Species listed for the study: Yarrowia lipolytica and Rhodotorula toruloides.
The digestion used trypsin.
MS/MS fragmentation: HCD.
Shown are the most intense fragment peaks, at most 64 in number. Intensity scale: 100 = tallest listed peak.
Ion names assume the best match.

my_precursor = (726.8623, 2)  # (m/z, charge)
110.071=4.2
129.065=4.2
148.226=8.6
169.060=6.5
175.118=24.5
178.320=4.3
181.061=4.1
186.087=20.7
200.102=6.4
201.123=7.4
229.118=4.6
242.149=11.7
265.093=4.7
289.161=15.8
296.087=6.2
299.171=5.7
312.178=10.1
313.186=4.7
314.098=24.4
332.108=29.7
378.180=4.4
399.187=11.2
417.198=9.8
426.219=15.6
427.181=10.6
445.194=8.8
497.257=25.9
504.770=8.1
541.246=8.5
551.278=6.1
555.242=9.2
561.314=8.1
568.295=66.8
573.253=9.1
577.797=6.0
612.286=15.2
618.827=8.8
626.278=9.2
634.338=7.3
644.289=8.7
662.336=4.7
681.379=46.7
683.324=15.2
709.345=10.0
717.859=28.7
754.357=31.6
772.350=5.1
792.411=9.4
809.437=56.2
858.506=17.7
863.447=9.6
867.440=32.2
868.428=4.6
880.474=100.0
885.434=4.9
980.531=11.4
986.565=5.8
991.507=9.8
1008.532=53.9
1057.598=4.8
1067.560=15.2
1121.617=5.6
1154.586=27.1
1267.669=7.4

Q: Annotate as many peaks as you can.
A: 175.118 y1 +R, 312.178 y2 +H, 426.219 y3 +N, 497.257 y4 +A, 568.295 y5 +A, 681.379 y6 +I, 809.437 y7 +Q, 880.474 y8 +A, 1008.532 y9 +Q, 504.770 y9(2+), 1121.617 y10 +L, 561.314 y10(2+), 618.827 y11(2+) +D, 662.336 y12(2+) +S, 332.108 b3 +ESD, 445.194 b4 +L, 573.253 b5 +Q, 644.289 b6 +A, 772.350 b7 +Q, 885.434 b8 +I, 792.411 y7-NH3, 863.447 y8-NH3, 991.507 y9-NH3, 314.098 b3-H2O, 427.181 b4-H2O, 555.242 b5-H2O, 626.278 b6-H2O, 417.198 a4, 717.859 parent-H2O(2+), 186.087 internal AN, 200.102 internal QA, 201.123 internal DL-CO, 229.118 internal DL, 242.149 internal LQ, 313.186 internal LQA, 110.071 imm H

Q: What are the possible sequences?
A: {"ESDLQAQIAANHR": "99%"}

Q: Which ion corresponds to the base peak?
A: Ion: y8. m/z: 880.474. Corresponds to the last 8 residues (AQIAANHR), charge 1+.

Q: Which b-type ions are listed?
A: b3, b4, b5, b6, b7 and b8.

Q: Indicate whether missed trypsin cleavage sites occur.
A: Count: 0.

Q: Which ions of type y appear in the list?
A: y1, y2, y3, y4, y5, y6, y7, y8, y9, y10, y11 and y12.